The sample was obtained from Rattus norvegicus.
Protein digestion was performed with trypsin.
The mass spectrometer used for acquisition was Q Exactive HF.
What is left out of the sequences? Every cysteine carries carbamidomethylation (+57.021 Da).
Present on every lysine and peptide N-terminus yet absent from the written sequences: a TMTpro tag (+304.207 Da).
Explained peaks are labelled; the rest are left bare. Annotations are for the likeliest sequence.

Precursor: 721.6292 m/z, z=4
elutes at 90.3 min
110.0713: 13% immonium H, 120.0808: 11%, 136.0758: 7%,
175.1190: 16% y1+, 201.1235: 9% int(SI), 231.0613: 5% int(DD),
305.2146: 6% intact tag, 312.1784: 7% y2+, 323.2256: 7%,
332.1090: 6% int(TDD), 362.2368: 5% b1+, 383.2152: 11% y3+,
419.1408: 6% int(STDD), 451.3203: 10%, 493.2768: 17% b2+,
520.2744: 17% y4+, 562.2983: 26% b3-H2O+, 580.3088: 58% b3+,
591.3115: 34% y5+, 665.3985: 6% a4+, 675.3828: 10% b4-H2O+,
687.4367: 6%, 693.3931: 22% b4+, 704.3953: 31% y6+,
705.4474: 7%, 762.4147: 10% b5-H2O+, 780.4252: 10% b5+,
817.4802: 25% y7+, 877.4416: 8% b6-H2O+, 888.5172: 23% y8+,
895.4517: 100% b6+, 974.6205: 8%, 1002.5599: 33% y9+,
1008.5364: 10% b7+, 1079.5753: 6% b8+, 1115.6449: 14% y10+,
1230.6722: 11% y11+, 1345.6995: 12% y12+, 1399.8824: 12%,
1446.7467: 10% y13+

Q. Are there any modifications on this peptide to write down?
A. No, there is none to report.

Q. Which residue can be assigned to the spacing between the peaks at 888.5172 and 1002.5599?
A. Taking the difference yields 114.0427, in agreement with asparagine (N), residue mass 114.0429.

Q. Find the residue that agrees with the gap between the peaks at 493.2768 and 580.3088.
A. The residue mass of serine (S) is 87.0320, which matches the gap of 87.0320.

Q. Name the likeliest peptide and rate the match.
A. {"GMSISDLAGTLSTDDLNALIAHAHR": 0.99}

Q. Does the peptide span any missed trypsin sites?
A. No.

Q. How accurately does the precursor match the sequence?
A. Theoretical m/z 721.6293; mass error -0.1 ppm.

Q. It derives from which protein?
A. MICOS complex subunit Mic60 (Immt, Q3KR86), residues 338 to 362.